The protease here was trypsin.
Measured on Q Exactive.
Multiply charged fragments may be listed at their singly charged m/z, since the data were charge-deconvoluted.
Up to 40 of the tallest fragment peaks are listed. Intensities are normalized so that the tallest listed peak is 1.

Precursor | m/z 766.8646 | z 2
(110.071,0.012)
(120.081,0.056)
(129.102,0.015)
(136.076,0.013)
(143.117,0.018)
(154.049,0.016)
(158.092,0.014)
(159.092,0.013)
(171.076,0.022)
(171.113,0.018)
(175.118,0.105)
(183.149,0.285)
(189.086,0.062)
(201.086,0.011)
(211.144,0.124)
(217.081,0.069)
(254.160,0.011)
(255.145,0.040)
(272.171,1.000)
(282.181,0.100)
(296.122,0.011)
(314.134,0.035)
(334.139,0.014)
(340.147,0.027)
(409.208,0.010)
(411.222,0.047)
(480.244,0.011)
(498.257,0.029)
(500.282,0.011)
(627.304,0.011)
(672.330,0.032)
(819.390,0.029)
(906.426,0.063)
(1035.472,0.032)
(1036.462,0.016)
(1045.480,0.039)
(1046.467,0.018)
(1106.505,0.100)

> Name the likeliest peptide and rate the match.
1. SEPIAESFGDLDPR - high

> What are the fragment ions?
y2 272.171
internal PI-CO 183.149
internal PI 211.144
y1 175.118
y10 1106.505
internal PIA 282.181
b2 217.081
y8 906.426
a2 189.086
Imm-F 120.081
internal EPIA 411.222
y2-NH3 255.145
b3 314.134
y9 1035.472
y6 672.330
b5 498.257
y7 819.390
y1-NH3 158.092
b5-H2O 480.244
y4 500.282
y2-H2O 254.160
internal AE 201.086
b3-H2O 296.122
b4-H2O 409.208